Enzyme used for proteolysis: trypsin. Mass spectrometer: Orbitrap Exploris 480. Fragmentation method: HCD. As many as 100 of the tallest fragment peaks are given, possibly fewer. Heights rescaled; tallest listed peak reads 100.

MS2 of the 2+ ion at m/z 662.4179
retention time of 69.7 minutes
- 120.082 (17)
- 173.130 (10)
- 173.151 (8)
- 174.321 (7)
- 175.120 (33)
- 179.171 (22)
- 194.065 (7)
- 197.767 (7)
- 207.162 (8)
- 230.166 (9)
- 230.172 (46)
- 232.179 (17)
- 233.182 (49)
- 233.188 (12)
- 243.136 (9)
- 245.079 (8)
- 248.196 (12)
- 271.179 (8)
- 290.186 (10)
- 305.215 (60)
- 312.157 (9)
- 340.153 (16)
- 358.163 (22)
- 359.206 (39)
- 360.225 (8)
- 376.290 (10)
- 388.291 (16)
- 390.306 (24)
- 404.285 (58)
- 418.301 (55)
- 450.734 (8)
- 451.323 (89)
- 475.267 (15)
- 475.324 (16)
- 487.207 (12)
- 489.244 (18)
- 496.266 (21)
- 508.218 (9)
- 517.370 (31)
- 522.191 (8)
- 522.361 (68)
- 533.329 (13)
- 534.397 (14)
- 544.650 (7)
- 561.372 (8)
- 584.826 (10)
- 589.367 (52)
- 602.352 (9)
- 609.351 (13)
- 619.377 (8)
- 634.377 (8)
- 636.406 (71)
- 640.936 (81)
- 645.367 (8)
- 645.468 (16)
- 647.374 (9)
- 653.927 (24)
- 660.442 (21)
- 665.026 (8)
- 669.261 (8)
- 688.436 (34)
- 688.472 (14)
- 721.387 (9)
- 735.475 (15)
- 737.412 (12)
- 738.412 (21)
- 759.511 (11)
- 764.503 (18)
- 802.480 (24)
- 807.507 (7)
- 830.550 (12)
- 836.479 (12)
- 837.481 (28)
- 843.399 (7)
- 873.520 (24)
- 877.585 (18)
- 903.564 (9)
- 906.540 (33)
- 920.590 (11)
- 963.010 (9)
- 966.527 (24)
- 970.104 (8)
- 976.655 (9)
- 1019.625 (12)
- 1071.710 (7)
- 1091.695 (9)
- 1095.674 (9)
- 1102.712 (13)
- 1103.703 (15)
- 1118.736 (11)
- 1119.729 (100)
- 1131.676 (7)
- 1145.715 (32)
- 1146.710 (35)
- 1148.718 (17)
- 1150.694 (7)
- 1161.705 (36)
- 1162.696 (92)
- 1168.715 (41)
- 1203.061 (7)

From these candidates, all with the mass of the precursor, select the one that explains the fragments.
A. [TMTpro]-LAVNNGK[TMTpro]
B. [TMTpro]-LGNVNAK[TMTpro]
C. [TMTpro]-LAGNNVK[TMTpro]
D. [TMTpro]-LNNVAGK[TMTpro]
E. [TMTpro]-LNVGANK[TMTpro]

Pick B, [TMTpro]-LGNVNAK[TMTpro].

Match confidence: secure, 98%
Peak assignments: 451.323 y1 +K[TMTpro], 522.361 y2 +A, 636.406 y3 +N, 735.475 y4 +V, 906.540 y6 +GN, 418.301 b1 +[TMTpro]-L, 475.324 b2 +G, 589.367 b3 +N, 688.436 b4 +V, 802.480 b5 +N, 873.520 b6 +A, 619.377 y3-NH3, 390.306 a1, 561.372 a3, 660.442 a4, 305.215 tag ion